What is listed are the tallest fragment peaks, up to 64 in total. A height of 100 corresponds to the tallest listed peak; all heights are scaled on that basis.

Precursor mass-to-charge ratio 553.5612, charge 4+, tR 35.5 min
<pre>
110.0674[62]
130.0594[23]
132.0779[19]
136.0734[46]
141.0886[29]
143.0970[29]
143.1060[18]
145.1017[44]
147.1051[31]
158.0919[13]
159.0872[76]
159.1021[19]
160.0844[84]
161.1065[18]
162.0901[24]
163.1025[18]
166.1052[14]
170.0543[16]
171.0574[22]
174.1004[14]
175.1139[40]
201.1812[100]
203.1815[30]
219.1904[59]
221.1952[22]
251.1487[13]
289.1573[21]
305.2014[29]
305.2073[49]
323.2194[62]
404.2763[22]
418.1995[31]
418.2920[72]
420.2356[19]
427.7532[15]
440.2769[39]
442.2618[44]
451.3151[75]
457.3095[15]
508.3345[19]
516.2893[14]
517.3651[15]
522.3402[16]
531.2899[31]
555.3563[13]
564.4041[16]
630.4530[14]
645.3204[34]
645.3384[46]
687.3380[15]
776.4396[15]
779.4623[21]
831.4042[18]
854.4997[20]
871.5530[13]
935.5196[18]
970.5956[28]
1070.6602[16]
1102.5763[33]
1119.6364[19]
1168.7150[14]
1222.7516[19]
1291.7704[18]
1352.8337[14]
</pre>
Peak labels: 289.1573 (y2), 418.1995 (y3), 531.2899 (y4), 645.3384 (y5), 831.4042 (y6), 418.2920 (b1), 517.3651 (b2), 630.4530 (b3), 1222.7516 (b8), 158.0919 (y1-NH3), 1291.7704 (b9-H2O)
Putative peptide: (itraq8)-LVLIRHGESAWNLENR
Confidence: 0.99
Mods: an iTRAQ 8-plex tag on the N-terminus
Calculated monoisotopic mass: 2210.2227 Da
Explained intensity: 16%
Backbone bonds with an ion: 9 of 15
Species: Mus musculus
Precursor neutral mass: 2210.216 Da

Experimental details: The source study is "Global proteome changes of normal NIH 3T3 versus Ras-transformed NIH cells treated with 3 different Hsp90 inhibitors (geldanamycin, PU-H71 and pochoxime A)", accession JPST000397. Sample species: Mus musculus. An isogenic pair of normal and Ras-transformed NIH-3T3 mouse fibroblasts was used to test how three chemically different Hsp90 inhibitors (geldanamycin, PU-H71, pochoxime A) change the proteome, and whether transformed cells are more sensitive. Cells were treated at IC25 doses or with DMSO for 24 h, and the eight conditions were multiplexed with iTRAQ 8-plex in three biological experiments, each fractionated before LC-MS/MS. Proteins were proteolysed with trypsin. Source instrument: TripleTOF 5600.